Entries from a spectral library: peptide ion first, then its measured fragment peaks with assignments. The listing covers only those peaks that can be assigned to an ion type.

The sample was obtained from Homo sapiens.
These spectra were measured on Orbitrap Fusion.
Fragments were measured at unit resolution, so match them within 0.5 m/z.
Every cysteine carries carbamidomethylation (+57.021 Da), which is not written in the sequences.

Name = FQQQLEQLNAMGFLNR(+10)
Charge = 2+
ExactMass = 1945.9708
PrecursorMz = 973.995
mass/charge	RA	Annotation
1302.58	1.00	y11
932.42	0.88	y8
1173.55	0.85	y10
1415.61	0.71	y12
1303.56	0.70	y11 iso1
276.13	0.66	b2
1416.64	0.63	y12 iso1
1045.52	0.61	y9
933.43	0.54	y8 iso1
616.31	0.52	y5
1174.53	0.52	y10 iso1
747.42	0.47	y6
818.42	0.41	y7
1046.49	0.40	y9 iso1
185.12	0.34	y1
1544.70	0.33	y13 iso1
404.14	0.29	b3
1543.68	0.27	y13
299.16	0.26	y2
412.21	0.25	y3
532.18	0.25	b4
827.61	0.25	y14-H2O++
1518.69	0.25	b13-NH3
1156.48	0.22	y10-NH3
819.39	0.21	y7 iso1
Certainty: high, 99%

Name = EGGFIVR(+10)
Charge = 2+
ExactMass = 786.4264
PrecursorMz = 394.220
mass/charge	RA	Annotation
120.13	1.00	immonium F
185.12	0.56	y1
397.28	0.51	y3
284.22	0.48	y2
86.24	0.28	immonium L/I
169.05	0.17	b2-H2O
159.06	0.13	a2
266.16	0.12	y2-H2O
102.12	0.09	a1
601.38	0.09	y5
658.42	0.08	y6
544.34	0.07	y4
167.10	0.07	y1-H2O
398.33	0.07	y3 iso1
226.17	0.04	b3-H2O
187.07	0.04	b2
379.24	0.03	y3-H2O
602.35	0.03	y5 iso1
Certainty: high, 99%

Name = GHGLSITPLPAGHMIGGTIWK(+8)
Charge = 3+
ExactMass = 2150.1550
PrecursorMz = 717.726
mass/charge	RA	Annotation
195.09	1.00	b2
252.11	0.77	b3
159.06	0.70	immonium W
1275.63	0.67	y12
638.49	0.66	y12++
341.19	0.56	y2
167.11	0.47	a2
1276.59	0.45	y12 iso1
782.44	0.35	y7
648.30	0.33	b7-H2O
666.34	0.32	b7
669.36	0.31	y6
1485.70	0.28	y14
913.45	0.26	y8
1107.57	0.25	y10
365.18	0.23	b4
565.25	0.23	b6
324.20	0.21	y2-NH3
183.12	0.19	b4++
1486.67	0.19	y14 iso1
667.46	0.18	b7 iso1
171.09	0.18	y2++
649.31	0.16	b7-H2O iso1
876.44	0.16	b9
452.22	0.15	b5
434.22	0.15	b5-H2O
914.44	0.15	y8 iso1
783.38	0.15	y7 iso1
670.36	0.14	y6 iso1
337.13	0.14	a4
794.23	0.14	y15++
743.58	0.14	y14++
1050.49	0.13	y9
Certainty: high, 99%

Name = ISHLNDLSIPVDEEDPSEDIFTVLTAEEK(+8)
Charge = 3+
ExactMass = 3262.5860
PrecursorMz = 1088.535
mass/charge	RA	Annotation
975.45	1.00	b9-H2O
862.40	0.92	b8-H2O
1045.52	0.76	y9
793.45	0.72	b7
993.51	0.67	b9
863.41	0.64	b8-H2O iso1
880.47	0.63	b8
698.36	0.58	y6
898.48	0.53	y8
1046.53	0.51	y9 iso1
1586.67	0.50	y14
680.24	0.49	b6
585.25	0.49	y5
201.08	0.48	b2
881.52	0.43	b8 iso1
413.19	0.40	y3
484.22	0.40	y4
899.60	0.39	y8 iso1
1273.64	0.35	y11
1274.57	0.35	y11 iso1
338.19	0.33	b3
451.22	0.28	b4
797.47	0.25	y7
395.12	0.24	y3-H2O
662.27	0.24	b6-H2O
775.42	0.23	b7-H2O
699.29	0.23	y6 iso1
1158.57	0.23	y10
586.28	0.22	y5 iso1
681.25	0.21	b6 iso1
284.11	0.20	y2
1159.57	0.19	y10 iso1
Certainty: high, 99%

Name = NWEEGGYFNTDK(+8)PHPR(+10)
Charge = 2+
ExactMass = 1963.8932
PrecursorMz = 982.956
mass/charge	RA	Annotation
652.40	1.00	y5
273.11	0.76	a2
516.29	0.72	y4
1406.60	0.68	y12
301.09	0.59	b2
1129.52	0.51	y9
282.16	0.47	y2
965.47	0.44	y8-NH3 or b8-H2O
1535.62	0.40	y13
1349.61	0.34	y11
430.17	0.31	b3
284.06	0.30	b2-NH3
1664.68	0.30	y14
185.16	0.29	y1
1407.60	0.28	y12 iso1
1536.68	0.27	y13 iso1
868.45	0.24	y7
703.83	0.24	y12++
1292.58	0.23	y10
159.05	0.22	immonium W
964.51	0.22	y8-H2O
768.52	0.20	y13++
1130.45	0.20	y9 iso1
823.96	0.16	y14-H2O++
869.45	0.15	y7 iso1
517.30	0.14	y4 iso1
559.14	0.14	b4
819.24	0.14	b7-NH3
413.15	0.13	b3-NH3
419.24	0.12	y3
767.39	0.11	y6
Certainty: high, 99%

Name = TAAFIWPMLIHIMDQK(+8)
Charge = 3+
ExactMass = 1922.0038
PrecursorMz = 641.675
mass/charge	RA	Annotation
173.08	1.00	b2
159.08	0.61	immonium W
1233.60	0.61	y10
244.10	0.60	b3
617.52	0.41	y10++
779.36	0.41	y6
1234.58	0.37	y10 iso1
266.13	0.36	y2-NH3
529.26	0.30	y4
987.53	0.26	y8-H2O
283.12	0.25	y2
892.43	0.22	y7
1005.51	0.22	y8
265.11	0.20	y2-H2O or y4++
363.19	0.16	a4
710.56	0.15	y11++
1136.51	0.15	y9
780.32	0.14	y6 iso1
155.03	0.14	y1 or b2-H2O
988.56	0.14	y8-H2O iso1
391.22	0.13	b4
1006.51	0.11	y8 iso1
398.21	0.11	y3
530.29	0.10	y4 iso1
893.46	0.09	y7 iso1
Certainty: high, 99%